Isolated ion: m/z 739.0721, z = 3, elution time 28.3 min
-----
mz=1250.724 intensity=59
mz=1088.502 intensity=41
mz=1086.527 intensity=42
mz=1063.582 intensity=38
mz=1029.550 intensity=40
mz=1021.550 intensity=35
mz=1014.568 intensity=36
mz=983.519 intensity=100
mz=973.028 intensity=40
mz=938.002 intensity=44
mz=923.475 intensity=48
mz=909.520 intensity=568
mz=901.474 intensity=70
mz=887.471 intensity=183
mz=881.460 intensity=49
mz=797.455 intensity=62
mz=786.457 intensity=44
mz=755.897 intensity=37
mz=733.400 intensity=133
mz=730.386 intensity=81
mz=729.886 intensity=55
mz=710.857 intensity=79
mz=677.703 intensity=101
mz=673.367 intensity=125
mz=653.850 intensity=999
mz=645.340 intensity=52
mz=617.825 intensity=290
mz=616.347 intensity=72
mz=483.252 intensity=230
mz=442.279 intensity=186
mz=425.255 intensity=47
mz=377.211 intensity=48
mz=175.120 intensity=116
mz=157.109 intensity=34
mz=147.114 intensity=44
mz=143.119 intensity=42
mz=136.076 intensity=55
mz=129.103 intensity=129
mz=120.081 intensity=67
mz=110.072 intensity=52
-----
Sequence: RNPAASRPDLLDPLAGEPGLR
ID confidence: probable, 90%
Backbone bonds with an ion: 6 of 20
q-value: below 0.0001
Protein match: Response regulator (DVU_2580, Q728M3)
Location: 441-461
Peak labels: 653.850 is b12(2+), 909.520 is y9, 483.252 is b9(2+), 442.279 is y4, 887.471 is b17(2+), 733.400 is precursor-NH3(3+), 175.120 is y1, 1250.724 is y12, 645.340 is b12-NH3(2+), 377.211 is b7(2+), 425.255 is y4-NH3, 973.028 is y19(2+), 1021.550 is y20-NH3(2+), 157.109 is y1-H2O

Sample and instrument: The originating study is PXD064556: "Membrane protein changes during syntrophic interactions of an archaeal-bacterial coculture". Species listed for the study: Nitratidesulfovibrio vulgaris str. Hildenborough and Methanococcus maripaludis S2. The sample: material: whole cells; medium: CCMA medium, anaerobic, 37 °C; time: stationary phase. Proteins were proteolysed with trypsin. Mass spectrometer Orbitrap Exploris 480, fragmentation HCD.